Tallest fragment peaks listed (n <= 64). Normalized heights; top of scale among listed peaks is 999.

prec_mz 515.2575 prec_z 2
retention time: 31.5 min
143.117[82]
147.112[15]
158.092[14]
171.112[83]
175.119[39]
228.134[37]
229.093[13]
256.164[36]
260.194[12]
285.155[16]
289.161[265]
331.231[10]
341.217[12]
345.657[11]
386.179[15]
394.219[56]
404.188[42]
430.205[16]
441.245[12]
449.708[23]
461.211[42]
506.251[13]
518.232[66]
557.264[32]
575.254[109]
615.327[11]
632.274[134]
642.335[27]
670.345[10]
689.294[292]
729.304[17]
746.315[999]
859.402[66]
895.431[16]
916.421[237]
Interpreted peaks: y1 +R = 175.119 | y3 +GG = 289.161 | y4 +N[+0.9840] = 404.188 | y5 +G = 461.211 | y6 +G = 518.232 | y7 +G = 575.254 | y8 +G = 632.274 | y9 +G = 689.294 | y10 +G = 746.315 | y11 +I = 859.402 | y11++ = 430.205 | y12 +G = 916.421 | b2 +IG = 171.112 | b4 +IG = 341.217 | y1-NH3 = 158.092 | y4-H2O = 386.179 | a2 = 143.117 | prec-H2O++ = 506.251 | int. GIG = 228.134 | int. GGGG = 229.093 | int. GIGG = 285.155
Interpretation: IGIGGGGGGN[+0.9840]GGR
Confidence in the match: 99%
Not ruled out: none close
Elemental formula: C40H68N16O16 | Precursor error: +0.5 ppm | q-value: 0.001 | Precursor neutral mass: 1028.500 Da

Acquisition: Sampled organism(s): Arabidopsis thaliana. GSrhino tag affinity purification on IgG magnetic beads from total protein extracts (some with DSP cross-linking or digitonin, or TAP), on-bead or in-solution Trypsin/Lys-C digestion, label-free LC-MS/MS on LTQ Orbitrap Velos or Q Exactive. Proteins were cut into peptides with trypsin.